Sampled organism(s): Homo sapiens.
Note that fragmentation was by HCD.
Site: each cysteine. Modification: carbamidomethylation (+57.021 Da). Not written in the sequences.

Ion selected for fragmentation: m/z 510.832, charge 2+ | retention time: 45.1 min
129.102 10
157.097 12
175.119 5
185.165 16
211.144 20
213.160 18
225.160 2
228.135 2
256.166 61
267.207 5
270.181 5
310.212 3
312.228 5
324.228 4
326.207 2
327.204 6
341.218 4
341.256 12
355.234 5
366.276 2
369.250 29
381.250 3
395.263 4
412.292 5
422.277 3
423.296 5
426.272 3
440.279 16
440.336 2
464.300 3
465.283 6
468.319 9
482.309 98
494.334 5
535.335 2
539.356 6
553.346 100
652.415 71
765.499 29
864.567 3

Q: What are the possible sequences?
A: GVVLVAPPLR - very strong, 99%

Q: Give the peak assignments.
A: 129.102 a(2), 157.097 b(2), 175.119 y(1), 185.165 int(VL-CO), 211.144 int(PL), 213.160 int(VL), 256.166 b(3), 312.228 int(VVL), 341.256 a(4), 369.250 b(4), 381.250 int(LVAP), 464.300 y(4)-H2O, 465.283 y(4)-NH3, 468.319 b(5), 482.309 y(4), 539.356 b(6), 553.346 y(5), 652.415 y(6), 765.499 y(7), 864.567 y(8)